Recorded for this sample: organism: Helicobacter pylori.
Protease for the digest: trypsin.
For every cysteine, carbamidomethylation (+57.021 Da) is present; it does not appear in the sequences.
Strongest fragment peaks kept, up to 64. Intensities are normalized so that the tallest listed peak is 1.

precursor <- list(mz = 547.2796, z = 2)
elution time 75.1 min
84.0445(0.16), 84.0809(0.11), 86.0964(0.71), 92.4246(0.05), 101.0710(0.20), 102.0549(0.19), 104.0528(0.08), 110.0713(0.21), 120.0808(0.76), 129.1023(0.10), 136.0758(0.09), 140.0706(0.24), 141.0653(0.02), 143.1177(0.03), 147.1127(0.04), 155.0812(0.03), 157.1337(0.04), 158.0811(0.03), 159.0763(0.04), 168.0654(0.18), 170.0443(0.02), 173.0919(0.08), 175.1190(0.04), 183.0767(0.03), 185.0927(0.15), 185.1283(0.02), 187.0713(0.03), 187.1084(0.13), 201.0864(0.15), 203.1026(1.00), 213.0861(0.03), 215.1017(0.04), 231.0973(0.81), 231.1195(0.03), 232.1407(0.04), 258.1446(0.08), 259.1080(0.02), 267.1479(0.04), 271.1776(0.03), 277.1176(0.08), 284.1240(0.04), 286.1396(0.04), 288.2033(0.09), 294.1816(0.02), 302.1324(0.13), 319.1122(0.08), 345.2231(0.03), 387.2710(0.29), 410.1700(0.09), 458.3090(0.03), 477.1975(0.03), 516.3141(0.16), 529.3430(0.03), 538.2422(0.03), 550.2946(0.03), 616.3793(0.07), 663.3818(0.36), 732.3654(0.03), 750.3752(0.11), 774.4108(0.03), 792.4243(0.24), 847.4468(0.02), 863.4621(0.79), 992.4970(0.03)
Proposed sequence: TEAEFEVRL (99%)
Theoretical neutral mass: 1092.5451 Da
Share of listed intensity explained: 70%
Measured neutral mass: 1092.545 Da
Residues the ladder does not order: R8-L9
Fragment matches:
imm(E-H2O) 84.0445
imm(L/I) 86.0964
imm(E) 102.0549
imm(F) 120.0808
internal EA-CO 173.0919
internal EA-H2O 183.0767
internal EA 201.0864
a2+ 203.1026
b2-H2O+ 213.0861
b2+ 231.0973
internal EF-H2O 259.1080
y2-NH3+ 271.1776
internal EF 277.1176
b3-H2O+ 284.1240
y2+ 288.2033
b3+ 302.1324
y3+ 387.2710
internal EAEF 477.1975
y4+ 516.3141
y5+ 663.3818
y6-H2O+ 774.4108
y6+ 792.4243
y7+ 863.4621
y8+ 992.4970